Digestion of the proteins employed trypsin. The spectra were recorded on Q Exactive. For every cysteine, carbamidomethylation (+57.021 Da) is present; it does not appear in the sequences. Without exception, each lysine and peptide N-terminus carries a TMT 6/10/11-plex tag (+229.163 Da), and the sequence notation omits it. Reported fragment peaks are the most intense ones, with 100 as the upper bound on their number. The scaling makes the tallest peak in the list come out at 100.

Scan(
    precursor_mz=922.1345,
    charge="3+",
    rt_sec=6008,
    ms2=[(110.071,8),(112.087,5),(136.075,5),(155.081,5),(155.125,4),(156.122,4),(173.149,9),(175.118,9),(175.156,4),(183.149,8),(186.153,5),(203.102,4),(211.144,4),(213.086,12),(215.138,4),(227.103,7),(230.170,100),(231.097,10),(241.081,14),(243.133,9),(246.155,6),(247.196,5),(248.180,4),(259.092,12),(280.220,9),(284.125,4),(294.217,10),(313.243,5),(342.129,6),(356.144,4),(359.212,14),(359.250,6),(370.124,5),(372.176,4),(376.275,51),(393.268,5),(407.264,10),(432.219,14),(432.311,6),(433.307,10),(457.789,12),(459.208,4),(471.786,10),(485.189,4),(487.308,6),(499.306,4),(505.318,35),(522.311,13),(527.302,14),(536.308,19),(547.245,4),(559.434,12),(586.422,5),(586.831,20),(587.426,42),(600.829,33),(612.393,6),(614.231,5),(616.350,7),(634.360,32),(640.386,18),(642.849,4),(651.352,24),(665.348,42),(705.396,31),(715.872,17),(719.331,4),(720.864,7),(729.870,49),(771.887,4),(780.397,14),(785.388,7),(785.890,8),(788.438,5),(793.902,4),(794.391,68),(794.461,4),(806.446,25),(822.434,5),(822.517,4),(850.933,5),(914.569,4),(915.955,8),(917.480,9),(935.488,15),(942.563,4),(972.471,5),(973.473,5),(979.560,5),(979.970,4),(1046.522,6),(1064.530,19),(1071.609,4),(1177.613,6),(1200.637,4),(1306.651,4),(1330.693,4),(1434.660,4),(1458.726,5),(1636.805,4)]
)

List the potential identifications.
KPEEEEEEELEETAQ(+0.98)EK
Assignment confidence: 0.99

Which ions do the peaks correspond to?
230.170 (intact tag), 794.391 (b9++), 376.275 (y1+), 729.870 (b8++), 587.426 (b1+), 665.348 (b7++), 505.318 (y2+), 600.829 (b6++), 634.360 (y3+), 705.396 (y4+), 806.446 (y5+), 536.308 (b5++), 1064.530 (y7+), 935.488 (y6+), 241.081 (int(EE-H2O)), 527.302 (b5-H2O++), 259.092 (int(EE)), 213.086 (int(ET-H2O)), 559.434 (a1+), 231.097 (int(ET)), 294.217 (b1++), 407.264 (b3++), 471.786 (b4++), 243.133 (int(EL)), 917.480 (y6-H2O+), 785.890 (b9-H2O++ M+1), 785.388 (b9-H2O++), 616.350 (y3-H2O+), 227.103 (int(PE)), 720.864 (b8-H2O++), 1046.522 (y7-H2O+), 487.308 (y2-H2O+), 1177.613 (y8+), 359.250 (y1-NH3+), 850.933 (b10++), 614.231 (int(PEEEE)), 788.438 (y5-H2O+), 1458.726 (b8+), 356.144 (int(PEE)), 1071.609 (b5+), 979.970 (b12++), 215.138 (int(EL-CO)), 372.176 (int(EEL)), 203.102 (int(ET-CO)), 914.569 (a4+), 485.189 (int(PEEE)), 1306.651 (y9+), 942.563 (b4+)

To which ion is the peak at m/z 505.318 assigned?
At m/z 505.318: y2+, corresponding to the last 2 residues (EK), charge 1+.

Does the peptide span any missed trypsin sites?
No missed cleavages.

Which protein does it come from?
U3 small nucleolar RNA-interacting protein 2 (RRP9, O43818), residues 62 to 78.